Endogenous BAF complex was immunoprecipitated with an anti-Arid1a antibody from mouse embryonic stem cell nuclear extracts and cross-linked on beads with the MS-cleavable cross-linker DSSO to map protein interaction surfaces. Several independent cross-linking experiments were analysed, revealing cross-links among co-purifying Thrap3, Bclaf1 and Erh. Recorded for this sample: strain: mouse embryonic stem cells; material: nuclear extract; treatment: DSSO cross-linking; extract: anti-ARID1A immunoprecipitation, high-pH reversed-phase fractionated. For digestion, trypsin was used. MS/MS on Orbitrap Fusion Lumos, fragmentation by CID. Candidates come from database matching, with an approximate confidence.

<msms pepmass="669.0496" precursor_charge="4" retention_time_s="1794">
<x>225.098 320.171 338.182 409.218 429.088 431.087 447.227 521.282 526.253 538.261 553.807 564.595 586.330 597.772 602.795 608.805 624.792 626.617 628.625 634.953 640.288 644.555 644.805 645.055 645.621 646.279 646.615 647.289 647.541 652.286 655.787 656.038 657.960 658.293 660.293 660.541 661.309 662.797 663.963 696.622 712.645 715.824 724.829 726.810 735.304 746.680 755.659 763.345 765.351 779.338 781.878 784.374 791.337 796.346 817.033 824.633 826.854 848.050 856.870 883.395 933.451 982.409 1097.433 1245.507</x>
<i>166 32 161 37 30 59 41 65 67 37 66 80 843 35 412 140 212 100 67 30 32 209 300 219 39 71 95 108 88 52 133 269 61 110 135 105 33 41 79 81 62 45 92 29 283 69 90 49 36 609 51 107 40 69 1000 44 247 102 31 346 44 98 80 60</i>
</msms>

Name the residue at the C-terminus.
R, arginine.

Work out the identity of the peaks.
586.330 -> y5, 602.795 -> y10^2, 724.829 -> y12^2 +ED, 526.253 -> y13^3 +K, 564.595 -> y14^3 +D, 626.617 -> y16^3 +GE, 712.645 -> y18^3 +EE, 755.659 -> y19^3 +E, 779.338 -> y20^3 +A, 817.033 -> y21^3 +L, 647.289 -> y22^4 +H, 225.098 -> b2 +SH, 338.182 -> b3 +L, 409.218 -> b4 +A, 538.261 -> b5 +E, 796.346 -> b7 +EE, 982.409 -> b9 +GE, 1097.433 -> b10 +D, 735.304 -> b13^2 +KED, 856.870 -> b15^2 +SR, 696.622 -> b18^3 +PPT[+79.9663], 553.807 -> y10-98^2, 715.824 -> y12-18^2, 320.171 -> b3-18, 644.555 -> parent-98^4, 644.805 -> parent-98^4 13C, 645.055 -> parent-98^4 13C2, 647.541 -> y22^4 13C

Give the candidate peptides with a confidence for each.
SHLAEEEGEDKEDSRPPT[+79.9663]PVSQR
Conf.: good, 95%
Other contenders: n/a